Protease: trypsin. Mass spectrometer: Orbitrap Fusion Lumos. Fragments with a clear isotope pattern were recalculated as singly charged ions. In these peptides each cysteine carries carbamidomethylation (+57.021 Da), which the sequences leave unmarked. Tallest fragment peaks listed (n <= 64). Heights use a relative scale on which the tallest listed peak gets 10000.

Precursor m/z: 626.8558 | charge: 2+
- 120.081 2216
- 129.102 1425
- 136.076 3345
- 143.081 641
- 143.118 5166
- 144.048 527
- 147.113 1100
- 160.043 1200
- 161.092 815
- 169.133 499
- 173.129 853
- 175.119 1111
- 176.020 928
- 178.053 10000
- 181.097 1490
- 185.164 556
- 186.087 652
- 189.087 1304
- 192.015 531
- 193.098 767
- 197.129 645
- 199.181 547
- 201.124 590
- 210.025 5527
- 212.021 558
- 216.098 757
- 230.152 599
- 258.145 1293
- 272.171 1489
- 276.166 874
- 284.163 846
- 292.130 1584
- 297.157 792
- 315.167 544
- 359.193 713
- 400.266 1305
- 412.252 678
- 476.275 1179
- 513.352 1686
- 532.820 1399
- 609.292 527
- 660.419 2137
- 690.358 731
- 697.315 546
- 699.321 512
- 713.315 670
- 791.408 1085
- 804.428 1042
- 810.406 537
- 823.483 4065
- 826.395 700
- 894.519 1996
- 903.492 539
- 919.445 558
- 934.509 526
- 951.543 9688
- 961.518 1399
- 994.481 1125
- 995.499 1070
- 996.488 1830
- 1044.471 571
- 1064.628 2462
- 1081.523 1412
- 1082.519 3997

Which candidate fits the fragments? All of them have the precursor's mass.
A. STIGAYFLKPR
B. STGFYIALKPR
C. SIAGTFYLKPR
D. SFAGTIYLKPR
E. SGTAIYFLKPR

The answer is A, STIGAYFLKPR. Tally of matched b and y ions: 13 for A, 7 for B, 7 for C, 4 for D and 7 for E.

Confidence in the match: near certain
Interpreted peaks: 120.081 (imm F), 136.076 (imm Y), 161.092 (a2), 175.119 (y1), 189.087 (b2), 272.171 (y2), 284.163 (b3-H2O), 292.130 (int GAY), 359.193 (b4), 400.266 (y3), 476.275 (y8++), 513.352 (y4), 532.820 (y9++), 660.419 (y5), 823.483 (y6), 894.519 (y7), 934.509 (y8-NH3), 951.543 (y8), 1064.628 (y9)